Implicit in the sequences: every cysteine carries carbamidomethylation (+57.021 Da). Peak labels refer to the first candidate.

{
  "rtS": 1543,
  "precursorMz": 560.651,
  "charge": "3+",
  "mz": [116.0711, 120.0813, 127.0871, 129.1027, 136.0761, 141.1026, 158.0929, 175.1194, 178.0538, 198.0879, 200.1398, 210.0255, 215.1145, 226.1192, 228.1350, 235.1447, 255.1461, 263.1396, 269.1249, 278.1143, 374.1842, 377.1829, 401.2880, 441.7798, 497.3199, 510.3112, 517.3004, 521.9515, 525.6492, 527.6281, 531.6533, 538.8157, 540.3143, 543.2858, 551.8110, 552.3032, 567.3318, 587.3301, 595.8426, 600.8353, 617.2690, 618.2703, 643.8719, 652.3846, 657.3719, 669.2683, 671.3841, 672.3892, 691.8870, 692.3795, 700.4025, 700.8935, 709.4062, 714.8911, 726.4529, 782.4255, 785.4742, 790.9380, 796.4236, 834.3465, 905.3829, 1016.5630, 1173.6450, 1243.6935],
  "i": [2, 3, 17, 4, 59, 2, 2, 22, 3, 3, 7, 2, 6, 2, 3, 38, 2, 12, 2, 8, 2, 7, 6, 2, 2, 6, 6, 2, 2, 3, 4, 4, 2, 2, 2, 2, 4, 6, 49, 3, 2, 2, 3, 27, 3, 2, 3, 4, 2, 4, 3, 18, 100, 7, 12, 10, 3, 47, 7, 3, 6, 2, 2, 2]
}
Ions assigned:
y1	175.1194
y3	401.2880
y6	726.4529
y7 2+	441.7798
y8 2+	510.3112
y9 2+	567.3318
y10 2+	595.8426
y11 2+	652.3846
y12 2+	709.4062
y13 2+	790.9380
y13 3+	527.6281
b2	263.1396
b3	377.1829
y1-NH3	158.0929
y10-NH3	1173.6450
y10-NH3 2+	587.3301
y11-NH3 2+	643.8719
y12-H2O 2+	700.4025
y12-NH3 2+	700.8935
y13-NH3 2+	782.4255
a2	235.1447
internal NI-CO	200.1398
internal NI	228.1350
internal YN	278.1143
imm. Y	136.0761
Match: VYNIGNHRPVELLR
Chance of being right: 0.99
Mods: none
Formula: C75H122N24O20
Calculated mass: 1678.9267 Da
Share of listed intensity explained: 77%
Bond coverage: 10 of 13
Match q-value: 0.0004

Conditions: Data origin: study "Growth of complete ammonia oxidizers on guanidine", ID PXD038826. Source organism: Candidatus Nitrospira inopinata. Proteomics of the comammox bacterium Nitrospira inopinata grown on guanidine or ammonium as sole substrate. The design compares protein expression between the two substrate treatments, with replicate cultures. Proteolysis: trypsin. Instrument: Q Exactive HF; fragmentation: HCD.